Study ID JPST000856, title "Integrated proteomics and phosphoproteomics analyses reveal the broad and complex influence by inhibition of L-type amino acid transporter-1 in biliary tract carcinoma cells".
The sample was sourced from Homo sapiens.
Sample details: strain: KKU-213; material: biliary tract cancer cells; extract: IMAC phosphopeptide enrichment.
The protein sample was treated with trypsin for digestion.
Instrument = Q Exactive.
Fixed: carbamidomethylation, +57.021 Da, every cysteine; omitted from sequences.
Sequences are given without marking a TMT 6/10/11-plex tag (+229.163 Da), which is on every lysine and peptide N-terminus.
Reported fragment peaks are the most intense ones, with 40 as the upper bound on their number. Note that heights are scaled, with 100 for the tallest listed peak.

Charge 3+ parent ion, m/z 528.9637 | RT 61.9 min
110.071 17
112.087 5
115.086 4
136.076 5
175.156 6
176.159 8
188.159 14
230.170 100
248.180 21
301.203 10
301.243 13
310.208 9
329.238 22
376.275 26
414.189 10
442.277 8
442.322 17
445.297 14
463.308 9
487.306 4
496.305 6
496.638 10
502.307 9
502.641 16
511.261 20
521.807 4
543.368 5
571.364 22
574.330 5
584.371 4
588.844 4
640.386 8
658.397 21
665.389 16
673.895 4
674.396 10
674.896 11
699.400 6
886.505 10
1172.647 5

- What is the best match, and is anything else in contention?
  1. VLESLDRS[Phospho]K, 98%

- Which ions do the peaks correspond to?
  - 376.275: y1
- 329.238: b1
- 442.322: b2
- 571.364: b3
- 658.397: b4
- 886.505: b6
- 521.807: b7++
- 445.297: y2-H3PO4
- 301.203: y3-H3PO4++
- 640.386: b4-H2O
- 301.243: a1
- 543.368: a3
- 496.305: parent-H3PO4+++
- 112.087: R-NH3 immonium
- 230.170: whole tag
- 496.638: parent-H3PO4+++ isotope

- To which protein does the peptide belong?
  BRI3-binding protein (BRI3BP, Q8WY22), residues 241 to 249.

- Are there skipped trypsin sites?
  Yes; the enzyme missed 1, after R7.

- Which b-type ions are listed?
  b1, b2, b3, b4, b6 and b7.

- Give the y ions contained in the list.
  y1.